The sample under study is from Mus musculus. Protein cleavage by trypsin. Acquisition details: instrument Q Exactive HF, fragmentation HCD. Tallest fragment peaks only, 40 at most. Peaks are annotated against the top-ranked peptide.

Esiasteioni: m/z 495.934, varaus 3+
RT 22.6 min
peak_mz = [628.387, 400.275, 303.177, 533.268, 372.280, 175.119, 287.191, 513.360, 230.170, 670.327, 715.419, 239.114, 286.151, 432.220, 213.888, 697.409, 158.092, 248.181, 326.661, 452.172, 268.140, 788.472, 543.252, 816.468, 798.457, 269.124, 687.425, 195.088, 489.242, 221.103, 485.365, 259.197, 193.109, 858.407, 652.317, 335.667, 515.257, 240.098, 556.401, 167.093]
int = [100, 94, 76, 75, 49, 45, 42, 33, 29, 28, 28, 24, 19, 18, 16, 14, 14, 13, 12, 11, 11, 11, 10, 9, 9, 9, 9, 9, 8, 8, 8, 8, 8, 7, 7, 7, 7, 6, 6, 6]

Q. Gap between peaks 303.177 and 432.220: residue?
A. The gap is 129.043, which matches glutamate (E), residue mass 129.043.

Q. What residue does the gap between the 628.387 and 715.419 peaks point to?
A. The difference is 87.032, which corresponds to serine (S), residue mass 87.032.

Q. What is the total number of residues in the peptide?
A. 11 residues long.

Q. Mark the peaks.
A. y1+ at 175.12 | y2+ at 303.18 | y3+ at 432.22 | y4+ at 533.27 | y5+ at 670.33 | y5++ at 335.67 | y7+ at 858.41 | b1+ at 287.19 | b2+ at 400.28 | b3+ at 513.36 | b4+ at 628.39 | b5+ at 715.42 | b6+ at 816.47 | y1-NH3+ at 158.09 | y2-NH3+ at 286.15 | y4-H2O+ at 515.26 | y5-H2O+ at 652.32 | y5-H2O++ at 326.66 | b5-H2O+ at 697.41 | b6-H2O+ at 798.46 | a1+ at 259.20 | a2+ at 372.28 | a3+ at 485.37 | a5+ at 687.43 | a6+ at 788.47 | internal TH-H2O at 221.10 | internal TH at 239.11 | whole tag at 230.17

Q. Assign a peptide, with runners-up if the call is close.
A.
1. [TMT6plex]-GIIDSTHTEQR | confident

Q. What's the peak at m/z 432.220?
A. Ion: y3+. m/z: 432.220. Corresponds to the last 3 residues (EQR), charge 1+.

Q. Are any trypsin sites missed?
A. No missed sites.

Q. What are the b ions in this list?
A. b1, b2, b3, b4, b5 and b6.